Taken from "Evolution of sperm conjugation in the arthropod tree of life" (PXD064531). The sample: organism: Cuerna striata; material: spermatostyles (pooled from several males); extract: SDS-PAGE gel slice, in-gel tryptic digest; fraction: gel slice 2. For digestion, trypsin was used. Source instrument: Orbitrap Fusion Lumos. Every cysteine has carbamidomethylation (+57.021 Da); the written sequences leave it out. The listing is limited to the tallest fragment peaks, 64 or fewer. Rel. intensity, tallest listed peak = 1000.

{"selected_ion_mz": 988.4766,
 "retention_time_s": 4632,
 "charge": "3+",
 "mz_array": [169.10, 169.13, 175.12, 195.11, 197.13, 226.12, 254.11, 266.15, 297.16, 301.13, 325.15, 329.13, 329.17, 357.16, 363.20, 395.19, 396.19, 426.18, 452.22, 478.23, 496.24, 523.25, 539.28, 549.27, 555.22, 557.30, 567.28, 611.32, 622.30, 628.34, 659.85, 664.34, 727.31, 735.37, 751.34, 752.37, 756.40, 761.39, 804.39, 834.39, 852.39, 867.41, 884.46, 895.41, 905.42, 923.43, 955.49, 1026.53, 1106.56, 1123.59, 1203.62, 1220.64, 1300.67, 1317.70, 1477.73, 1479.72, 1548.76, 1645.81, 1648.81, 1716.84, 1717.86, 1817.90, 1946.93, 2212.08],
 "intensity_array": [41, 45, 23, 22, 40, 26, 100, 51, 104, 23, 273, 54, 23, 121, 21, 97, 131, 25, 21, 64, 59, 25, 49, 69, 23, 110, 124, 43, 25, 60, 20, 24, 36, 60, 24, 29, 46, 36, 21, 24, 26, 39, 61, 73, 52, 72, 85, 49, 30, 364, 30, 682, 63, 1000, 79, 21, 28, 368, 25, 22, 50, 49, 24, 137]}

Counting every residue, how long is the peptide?
Length: 30 residues.

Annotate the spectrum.
169.10 [internal AP], 169.13 [internal PV-CO], 175.12 [y1], 195.11 [internal PP], 197.13 [internal PV], 226.12 [a3], 254.11 [b3], 266.15 [internal PPA], 297.16 [a4], 325.15 [b4], 329.13 [internal PAC], 357.16 [internal PVC], 363.20 [internal PPPA], 395.19 [internal PPAE], 396.19 [b5], 426.18 [internal CPPA], 496.24 [internal PPAET], 557.30 [y5], 567.28 [internal PPAETA], 622.30 [internal PVCPPA], 628.34 [y6], 756.40 [y7], 884.46 [y8], 955.49 [y9], 1026.53 [y10], 1106.56 [y22 2+], 1123.59 [y11], 1203.62 [y12-NH3], 1220.64 [y12], 1300.67 [y13-NH3], 1317.70 [y13], 1477.73 [y14], 1548.76 [y15], 1645.81 [y16], 1716.84 [y17], 1817.90 [y18], 1946.93 [y19], 2212.08 [y22]

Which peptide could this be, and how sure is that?
[Gln->pyro-Glu]-QAAAAPVCPPAETAPACPPPAAQQAPVGER
Reliability: almost certain

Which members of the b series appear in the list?
b3, b4 and b5.

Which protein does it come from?
Uncharacterized protein (g.33576, A0A1B6GL70, Cuerna arida), residues 45 to 74.

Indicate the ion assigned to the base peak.
m/z 1317.70 is assigned as y13, that is, the last 13 residues (PPPAAQQAPVGER), charge 1+.

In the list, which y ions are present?
y1, y5, y6, y7, y8, y9, y10, y11, y12, y13, y14, y15, y16, y17, y18, y19 and y22.